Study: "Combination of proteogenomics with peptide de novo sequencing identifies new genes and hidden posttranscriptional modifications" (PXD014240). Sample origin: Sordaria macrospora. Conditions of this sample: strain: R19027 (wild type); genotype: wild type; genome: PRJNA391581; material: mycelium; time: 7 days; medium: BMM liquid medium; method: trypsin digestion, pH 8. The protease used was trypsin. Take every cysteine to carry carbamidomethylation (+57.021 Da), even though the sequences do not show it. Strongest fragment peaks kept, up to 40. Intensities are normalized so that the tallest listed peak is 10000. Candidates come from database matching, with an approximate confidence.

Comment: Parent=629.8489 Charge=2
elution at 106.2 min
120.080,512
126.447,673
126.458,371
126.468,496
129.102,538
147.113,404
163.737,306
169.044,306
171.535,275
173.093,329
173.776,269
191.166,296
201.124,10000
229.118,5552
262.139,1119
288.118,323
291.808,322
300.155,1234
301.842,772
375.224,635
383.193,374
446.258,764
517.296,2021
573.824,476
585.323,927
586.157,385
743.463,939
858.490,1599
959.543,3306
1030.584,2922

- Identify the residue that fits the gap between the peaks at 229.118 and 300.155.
  A difference of 71.037 is observed; it matches alanine (A), residue mass 71.037.

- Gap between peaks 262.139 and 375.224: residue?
  Subtraction gives 113.085, which matches the residue mass of leucine or isoleucine (L/I) (113.084).

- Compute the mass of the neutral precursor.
  From (m/z − 1.00728) × 2 we get 1257.683 Da.

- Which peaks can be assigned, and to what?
  129.102 -> y1-H2O, 147.113 -> y1, 173.093 -> AT internal, 201.124 -> a2, 229.118 -> b2, 262.139 -> y2, 288.118 -> ATD internal, 300.155 -> b3, 375.224 -> y3, 383.193 -> b4-H2O, 446.258 -> y4, 517.296 -> y5, 743.463 -> y7, 858.490 -> y8, 959.543 -> y9, 1030.584 -> y10

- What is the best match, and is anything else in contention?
  DLATDILAALDK 0.99

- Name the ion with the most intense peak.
  The ion at m/z 201.124 is a2, corresponding to the first 2 residues (DL), charge 1+, minus CO.